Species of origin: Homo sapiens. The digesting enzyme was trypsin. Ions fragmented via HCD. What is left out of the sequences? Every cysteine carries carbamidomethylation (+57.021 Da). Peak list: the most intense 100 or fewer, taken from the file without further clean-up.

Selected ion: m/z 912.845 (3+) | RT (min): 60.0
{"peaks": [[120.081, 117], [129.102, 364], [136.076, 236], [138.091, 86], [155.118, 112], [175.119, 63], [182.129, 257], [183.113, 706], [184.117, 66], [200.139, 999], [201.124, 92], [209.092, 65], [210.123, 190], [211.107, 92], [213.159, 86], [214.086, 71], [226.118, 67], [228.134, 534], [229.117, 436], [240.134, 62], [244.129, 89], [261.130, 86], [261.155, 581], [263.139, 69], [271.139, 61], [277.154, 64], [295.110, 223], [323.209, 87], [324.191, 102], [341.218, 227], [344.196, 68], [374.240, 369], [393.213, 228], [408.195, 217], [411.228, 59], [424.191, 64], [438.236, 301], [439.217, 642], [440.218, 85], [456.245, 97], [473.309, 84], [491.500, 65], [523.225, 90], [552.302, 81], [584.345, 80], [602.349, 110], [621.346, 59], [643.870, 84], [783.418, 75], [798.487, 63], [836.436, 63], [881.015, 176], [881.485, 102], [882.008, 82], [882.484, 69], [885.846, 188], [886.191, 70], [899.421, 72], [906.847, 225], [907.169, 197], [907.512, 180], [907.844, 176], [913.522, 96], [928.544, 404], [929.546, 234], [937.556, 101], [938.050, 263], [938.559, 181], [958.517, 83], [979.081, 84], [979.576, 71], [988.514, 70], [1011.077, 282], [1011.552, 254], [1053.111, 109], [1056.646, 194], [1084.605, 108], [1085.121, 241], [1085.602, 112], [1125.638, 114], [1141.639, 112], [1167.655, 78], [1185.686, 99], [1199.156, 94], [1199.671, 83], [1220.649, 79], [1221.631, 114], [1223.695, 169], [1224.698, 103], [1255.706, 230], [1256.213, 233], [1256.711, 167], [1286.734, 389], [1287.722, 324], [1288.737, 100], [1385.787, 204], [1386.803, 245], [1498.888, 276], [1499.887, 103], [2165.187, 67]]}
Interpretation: QVLDLFM(ox)LYVLVTEKGGLVEVINK
Confidence in the match: 99%
Alternative assignments: none found
Modified residues: oxidation on M7
Calculated mass: 2735.5183 Da
Intensity explained: 67%
Source protein: AT-rich interactive domain-containing protein 3A (ARID3A, Q99856)
Residues: 268-291
Species: Homo sapiens
Precursor neutral mass: 2735.513 Da
Peak labels:
a2: 200.14
internal VT-H2O: 183.11
b4-NH3: 439.22
y2: 261.16
b2: 228.13
internal LD: 229.12
y9: 928.54
y12: 1286.73
y3: 374.24
y1-H2O: 129.10
b4-H2O: 438.24
y18^2: 1011.08
y14: 1498.89
b12-CH4SO: 1386.80
Y immonium: 136.08
y9 isotope: 929.55
b3: 341.22
prec-H2O^3: 906.85
internal FM(ox): 295.11
internal LFM(ox): 408.20
y13: 1385.79
prec-NH3^3: 907.17
y10: 1056.65
b2-H2O: 210.12
prec-NH3^3 isotope: 907.51
y16^2: 881.02
prec-NH3^3 2nd isotope: 907.84
F immonium: 120.08
b10-NH3: 1221.63
y5: 602.35
y19^2: 1084.61
y14 isotope: 1499.89
b3-NH3: 324.19
y17^2: 937.56
y11: 1185.69
b4: 456.25
b2-NH3: 211.11
internal VT: 201.12
internal DLFM(ox): 523.23
y2-NH3: 244.13
b3-H2O: 323.21
internal VL: 213.16
b4-NH3 isotope: 440.22
y12^2: 643.87
y4: 473.31
b5-NH3: 552.30
y5-H2O: 584.35
b10-H2O: 1220.65
internal YV: 263.14
internal VT-H2O isotope: 184.12
internal M(ox)LY: 424.19
internal LY: 277.15